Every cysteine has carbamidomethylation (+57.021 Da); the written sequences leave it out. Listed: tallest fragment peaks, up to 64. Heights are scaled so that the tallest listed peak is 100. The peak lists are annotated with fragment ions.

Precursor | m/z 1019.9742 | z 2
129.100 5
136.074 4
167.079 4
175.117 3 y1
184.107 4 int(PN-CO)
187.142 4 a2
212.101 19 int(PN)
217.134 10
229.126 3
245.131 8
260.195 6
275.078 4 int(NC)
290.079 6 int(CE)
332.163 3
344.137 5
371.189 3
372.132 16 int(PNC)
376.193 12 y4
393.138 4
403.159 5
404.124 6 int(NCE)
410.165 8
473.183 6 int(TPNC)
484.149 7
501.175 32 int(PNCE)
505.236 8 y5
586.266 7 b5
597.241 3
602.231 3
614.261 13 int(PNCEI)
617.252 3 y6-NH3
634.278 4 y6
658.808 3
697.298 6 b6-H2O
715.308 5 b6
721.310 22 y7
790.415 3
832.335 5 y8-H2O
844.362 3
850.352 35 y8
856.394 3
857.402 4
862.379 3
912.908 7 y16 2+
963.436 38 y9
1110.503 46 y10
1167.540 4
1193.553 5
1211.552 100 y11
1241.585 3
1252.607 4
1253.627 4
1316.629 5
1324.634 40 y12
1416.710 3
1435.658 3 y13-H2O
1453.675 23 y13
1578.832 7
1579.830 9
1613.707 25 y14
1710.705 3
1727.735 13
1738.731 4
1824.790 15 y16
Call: LTPNCEITFIESEEGSGR
Conf.: 0.99
PTMs: only the fixed ones
Explained intensity: 76%
Bond coverage: 13 of 17
From protein: Hexokinase-4 (Gck, P52792)
Position in protein: 430-447
Stretches of unproven order: L1-T2, P3-N4, G15-G17

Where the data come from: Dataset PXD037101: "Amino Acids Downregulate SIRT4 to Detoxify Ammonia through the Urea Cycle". The sample was obtained from Mus musculus. Conditions of this sample: material: liver; extract: carbamyl-lysine peptide immunoenrichment. Enzyme used for proteolysis: trypsin. Spectra were acquired by HCD fragmentation; the instrument was Orbitrap Fusion Lumos.